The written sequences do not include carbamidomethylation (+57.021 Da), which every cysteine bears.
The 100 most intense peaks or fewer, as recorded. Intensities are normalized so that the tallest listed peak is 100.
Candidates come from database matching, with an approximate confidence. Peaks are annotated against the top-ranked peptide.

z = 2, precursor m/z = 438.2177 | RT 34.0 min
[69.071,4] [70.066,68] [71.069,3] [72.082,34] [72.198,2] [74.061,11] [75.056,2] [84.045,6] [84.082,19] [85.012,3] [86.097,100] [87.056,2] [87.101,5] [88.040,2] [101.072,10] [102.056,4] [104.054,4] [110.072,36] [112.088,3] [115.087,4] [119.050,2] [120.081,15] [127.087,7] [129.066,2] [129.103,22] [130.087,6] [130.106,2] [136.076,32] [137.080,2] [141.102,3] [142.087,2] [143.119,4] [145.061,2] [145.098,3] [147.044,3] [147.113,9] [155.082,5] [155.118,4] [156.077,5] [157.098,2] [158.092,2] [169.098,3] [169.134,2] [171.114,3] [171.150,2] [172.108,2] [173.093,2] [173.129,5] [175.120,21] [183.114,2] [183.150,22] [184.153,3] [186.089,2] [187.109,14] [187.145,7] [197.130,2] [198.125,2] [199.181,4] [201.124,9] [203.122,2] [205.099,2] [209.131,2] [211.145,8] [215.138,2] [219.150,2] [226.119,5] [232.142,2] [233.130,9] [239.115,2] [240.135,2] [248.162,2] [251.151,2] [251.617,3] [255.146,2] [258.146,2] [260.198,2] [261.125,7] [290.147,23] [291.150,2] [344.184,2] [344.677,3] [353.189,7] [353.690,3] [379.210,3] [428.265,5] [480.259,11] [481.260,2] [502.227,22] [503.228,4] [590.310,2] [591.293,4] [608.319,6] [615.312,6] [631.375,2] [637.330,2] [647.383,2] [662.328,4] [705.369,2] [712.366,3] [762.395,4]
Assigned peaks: 70.066 -> imm(P) | 71.069 -> imm(P) iso1 | 86.097 -> imm(L/I) | 87.101 -> imm(L/I) iso1 | 88.040 -> imm(D) | 112.088 -> imm(R-NH3) | 136.076 -> imm(Y) | 137.080 -> imm(Y) iso1 | 158.092 -> y1-NH3 | 175.120 -> y1 | 183.150 -> int PL-CO | 184.153 -> int PL-CO iso1 | 211.145 -> int PL | 233.130 -> a2 | 251.617 -> y4++ | 261.125 -> b2 | 290.147 -> y2 | 291.150 -> y2 iso1 | 502.227 -> y4 | 503.228 -> y4 iso1 | 615.312 -> y5 | 712.366 -> y6
Proposed peptide: YPLPDDR
Confidence: 99%
Modifications: none
Chemical formula: C39H58N10O13
Monoisotopic mass: 874.4185 Da
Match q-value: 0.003
Residues whose order the peaks leave open: P4-D5

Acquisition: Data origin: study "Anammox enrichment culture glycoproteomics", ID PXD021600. Organisms in this study: Candidatus Kuenenia stuttgartensis and Candidatus Brocadia sapporoensis. Protein digestion was performed with trypsin. Measured on Q Exactive (HCD).